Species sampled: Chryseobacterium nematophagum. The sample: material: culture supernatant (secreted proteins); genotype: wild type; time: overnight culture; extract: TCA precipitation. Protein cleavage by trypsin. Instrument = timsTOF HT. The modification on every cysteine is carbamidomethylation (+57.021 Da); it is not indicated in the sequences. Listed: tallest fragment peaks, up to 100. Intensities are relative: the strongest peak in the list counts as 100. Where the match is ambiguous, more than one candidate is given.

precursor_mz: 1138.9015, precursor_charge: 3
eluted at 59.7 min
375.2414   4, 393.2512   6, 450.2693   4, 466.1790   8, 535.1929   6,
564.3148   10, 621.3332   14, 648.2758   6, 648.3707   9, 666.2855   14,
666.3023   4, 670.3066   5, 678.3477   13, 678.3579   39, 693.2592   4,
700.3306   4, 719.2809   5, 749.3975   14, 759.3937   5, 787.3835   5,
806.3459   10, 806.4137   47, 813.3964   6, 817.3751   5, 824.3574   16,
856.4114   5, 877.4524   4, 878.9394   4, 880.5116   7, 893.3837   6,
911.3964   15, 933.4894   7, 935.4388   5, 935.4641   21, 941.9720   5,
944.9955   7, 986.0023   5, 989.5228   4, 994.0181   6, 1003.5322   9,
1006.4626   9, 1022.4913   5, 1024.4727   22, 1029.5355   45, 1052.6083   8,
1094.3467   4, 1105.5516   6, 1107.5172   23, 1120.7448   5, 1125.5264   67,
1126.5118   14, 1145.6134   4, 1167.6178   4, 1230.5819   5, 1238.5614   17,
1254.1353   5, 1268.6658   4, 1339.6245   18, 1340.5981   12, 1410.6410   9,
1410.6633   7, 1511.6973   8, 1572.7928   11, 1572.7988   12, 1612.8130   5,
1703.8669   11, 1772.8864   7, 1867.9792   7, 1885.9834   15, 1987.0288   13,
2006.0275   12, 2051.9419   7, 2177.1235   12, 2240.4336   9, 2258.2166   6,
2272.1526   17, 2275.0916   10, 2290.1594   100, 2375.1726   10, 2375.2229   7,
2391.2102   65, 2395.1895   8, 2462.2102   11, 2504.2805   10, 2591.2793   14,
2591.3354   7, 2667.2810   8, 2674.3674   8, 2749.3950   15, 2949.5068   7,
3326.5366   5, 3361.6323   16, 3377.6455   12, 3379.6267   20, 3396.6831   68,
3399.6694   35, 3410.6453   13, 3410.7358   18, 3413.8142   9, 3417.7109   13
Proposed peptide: CSFASLGTSITPPLTGLSLTATDTSEGAGGNGFVK
Probability: 99%
Molecular formula: C147H236N38O53S
Calculated monoisotopic mass: 3413.6661 Da
Error: +4.9 ppm
Share of listed intensity explained: 58%
Bond coverage: 20 of 34
Order not shown by the fragments: C1-A4, S5-L6, G7-T8, P12-L17, S18-L19, D23-T24, F33-K35
Ions assigned:
393.25  y3 +FVK
450.27  y4 +G
564.31  y5 +N
621.33  y6 +G
678.36  y7 +G
749.40  y8 +A
806.41  y9 +G
935.46  y10 +E
1022.49  y11 +S
1238.56  y13 +DT
1339.62  y14 +T
670.31  y14 2+
1410.64  y15 +A
1511.70  y16 +T
856.41  y18 2+ +SL
2290.16  y24
2391.21  y25 +T
2504.28  y26 +I
2591.34  y27 +S
2749.40  y29 +GT
2949.51  y31 +SL
466.18  b4
666.29  b6 +SL
824.36  b8 +GT
911.40  b9 +S
1024.47  b10 +I
1125.53  b11 +T
1703.87  b17
2177.12  b22
375.24  y3-H2O
2272.15  y24-H2O
2674.37  y28-H2O
535.19  b5-H2O
648.28  b6-H2O
806.35  b8-H2O
893.38  b9-H2O
1006.46  b10-H2O
1107.52  b11-H2O
1572.79  b16-H2O
1772.89  b18-H2O
1885.98  b19-H2O
1987.03  b20-H2O
2375.17  b24-H2O
2462.21  b25-H2O
2591.28  b26-H2O